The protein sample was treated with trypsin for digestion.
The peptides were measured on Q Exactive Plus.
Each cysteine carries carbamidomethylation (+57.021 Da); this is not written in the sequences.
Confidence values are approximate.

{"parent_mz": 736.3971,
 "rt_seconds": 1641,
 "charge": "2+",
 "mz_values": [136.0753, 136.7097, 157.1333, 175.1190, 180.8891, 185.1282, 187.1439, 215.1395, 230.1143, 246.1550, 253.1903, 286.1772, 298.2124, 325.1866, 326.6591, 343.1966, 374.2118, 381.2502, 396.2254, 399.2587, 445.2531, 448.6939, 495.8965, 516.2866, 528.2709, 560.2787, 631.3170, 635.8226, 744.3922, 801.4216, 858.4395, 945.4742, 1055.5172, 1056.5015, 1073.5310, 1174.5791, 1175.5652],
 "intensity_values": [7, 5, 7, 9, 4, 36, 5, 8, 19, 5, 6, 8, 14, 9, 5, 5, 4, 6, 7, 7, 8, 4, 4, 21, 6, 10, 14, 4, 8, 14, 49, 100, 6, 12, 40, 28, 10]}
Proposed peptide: IALTQSGGLDAAQAR
ID confidence: 99%
Calculated monoisotopic mass: 1470.7791 Da
Error: +0.4 ppm
Explained intensity: 88%
Backbone bonds with an ion: 13 of 14
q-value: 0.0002
Measured neutral mass: 1470.780 Da
Fragment ions:
* 175.1190 = y1
* 246.1550 = y2
* 374.2118 = y3
* 445.2531 = y4
* 516.2866 = y5
* 631.3170 = y6
* 744.3922 = y7
* 801.4216 = y8
* 858.4395 = y9
* 945.4742 = y10
* 1073.5310 = y11
* 1174.5791 = y12
* 185.1282 = b2
* 298.2124 = b3
* 399.2587 = b4
* 1055.5172 = y11-H2O
* 1056.5015 = y11-NH3
* 528.2709 = y11-H2O++
* 635.8226 = y13-NH3++
* 381.2502 = b4-H2O
* 157.1333 = a2
* 187.1439 = internal-LT-CO
* 215.1395 = internal-LT
* 230.1143 = internal-TQ
* 286.1772 = internal-ALT
* 325.1866 = internal-LTQ-H2O
* 343.1966 = internal-LTQ